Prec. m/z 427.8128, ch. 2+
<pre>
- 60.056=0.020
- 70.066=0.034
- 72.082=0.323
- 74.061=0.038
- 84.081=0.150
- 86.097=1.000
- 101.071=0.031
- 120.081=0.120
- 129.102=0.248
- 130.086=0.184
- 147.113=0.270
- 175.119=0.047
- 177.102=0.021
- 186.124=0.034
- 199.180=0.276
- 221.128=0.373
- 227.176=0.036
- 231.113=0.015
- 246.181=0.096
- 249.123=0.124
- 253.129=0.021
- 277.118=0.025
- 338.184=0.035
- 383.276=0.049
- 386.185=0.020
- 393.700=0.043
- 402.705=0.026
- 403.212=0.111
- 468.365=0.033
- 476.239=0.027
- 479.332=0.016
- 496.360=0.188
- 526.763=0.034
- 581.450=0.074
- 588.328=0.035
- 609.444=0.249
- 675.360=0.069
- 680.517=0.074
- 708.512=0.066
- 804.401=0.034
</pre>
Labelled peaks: y1 +K = 147.113; y2 +V = 246.181; b2 +LL = 227.176; b3 +R = 383.276; b4 +I = 496.360; b5 +L = 609.444; b6 +V = 708.512; y1-H2O = 129.102; y1-NH3 = 130.086; b4-NH3 = 479.332; a2 = 199.180; a4 = 468.365; a5 = 581.450; a6 = 680.517; imm. V = 72.082; imm. K-NH3 = 84.081; imm. L/I = 86.097
Putative peptide: LLRILVK
Match confidence: very low
Next best: LLRLLVK [very low]; IIRLLVK [very low]
The I/L forms fit the peaks equally well.

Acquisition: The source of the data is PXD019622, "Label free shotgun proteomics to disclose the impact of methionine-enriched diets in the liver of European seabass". Sample organism: Dicentrarchus labrax. Recorded for this sample: material: liver; time: 85 days of feeding. Proteolysis was carried out with trypsin. Spectra from Q Exactive.